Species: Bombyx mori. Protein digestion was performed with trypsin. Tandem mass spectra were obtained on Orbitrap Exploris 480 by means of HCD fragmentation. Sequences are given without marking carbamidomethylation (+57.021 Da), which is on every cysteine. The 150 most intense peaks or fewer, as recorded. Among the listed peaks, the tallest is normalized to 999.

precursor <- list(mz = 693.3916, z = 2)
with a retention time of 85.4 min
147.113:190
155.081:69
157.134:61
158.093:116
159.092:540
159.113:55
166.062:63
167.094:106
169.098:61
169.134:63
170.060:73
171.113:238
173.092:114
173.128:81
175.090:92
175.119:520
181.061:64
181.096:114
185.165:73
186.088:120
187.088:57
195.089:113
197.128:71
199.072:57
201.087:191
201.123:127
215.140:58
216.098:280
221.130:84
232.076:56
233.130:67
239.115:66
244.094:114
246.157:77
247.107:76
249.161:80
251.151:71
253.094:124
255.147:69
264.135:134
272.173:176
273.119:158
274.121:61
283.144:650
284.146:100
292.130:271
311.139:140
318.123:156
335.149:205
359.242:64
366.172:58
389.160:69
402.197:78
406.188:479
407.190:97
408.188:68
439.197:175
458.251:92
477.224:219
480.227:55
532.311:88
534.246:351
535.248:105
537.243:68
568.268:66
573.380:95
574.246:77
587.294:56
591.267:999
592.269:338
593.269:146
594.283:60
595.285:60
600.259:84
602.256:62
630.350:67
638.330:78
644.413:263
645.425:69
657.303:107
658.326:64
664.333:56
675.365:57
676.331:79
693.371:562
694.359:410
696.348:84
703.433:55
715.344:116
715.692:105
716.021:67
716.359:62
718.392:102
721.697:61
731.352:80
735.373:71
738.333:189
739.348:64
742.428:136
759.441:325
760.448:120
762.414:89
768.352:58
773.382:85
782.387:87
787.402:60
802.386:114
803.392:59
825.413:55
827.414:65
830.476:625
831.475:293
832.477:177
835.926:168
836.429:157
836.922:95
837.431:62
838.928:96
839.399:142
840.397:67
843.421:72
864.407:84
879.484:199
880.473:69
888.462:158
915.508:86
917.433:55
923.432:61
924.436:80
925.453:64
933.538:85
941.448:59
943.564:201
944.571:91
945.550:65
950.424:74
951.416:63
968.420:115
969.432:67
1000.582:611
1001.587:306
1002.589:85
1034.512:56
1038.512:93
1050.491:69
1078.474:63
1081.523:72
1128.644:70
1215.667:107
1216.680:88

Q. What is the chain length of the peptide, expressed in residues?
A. A total of 14 residues.

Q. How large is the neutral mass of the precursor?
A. 1384.769 Da, calculated as (m/z − 1.00728) × 2.

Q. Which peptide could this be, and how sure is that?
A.
  GISQGLADATIIAR: 0.99

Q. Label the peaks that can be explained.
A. [(175.12, "y1"), (246.16, "y2"), (359.24, "y3"), (573.38, "y5"), (644.41, "y6"), (759.44, "y7"), (830.48, "y8"), (943.56, "y9"), (1000.58, "y10"), (1128.64, "y11"), (1215.67, "y12"), (171.11, "b2"), (158.09, "y1-NH3"), (273.12, "internal SQG"), (274.12, "internal SQG iso1"), (760.45, "y7 iso1"), (831.48, "y8 iso1"), (832.48, "y8 iso2"), (944.57, "y9 iso1"), (1001.59, "y10 iso1"), (1002.59, "y10 iso2"), (1216.68, "y12 iso1")]

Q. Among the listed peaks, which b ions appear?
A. b2.

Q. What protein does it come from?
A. threonine--tRNA ligase (A0A8R1WPS3), residues 104 to 117; the same sequence is also encoded elsewhere (other genes: 1).

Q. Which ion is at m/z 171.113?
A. The peak at m/z 171.113 comes from b2, that is, the first 2 residues (GI), charge 1+.

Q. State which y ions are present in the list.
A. y1, y2, y3, y5, y6, y7, y8, y9, y10, y11 and y12.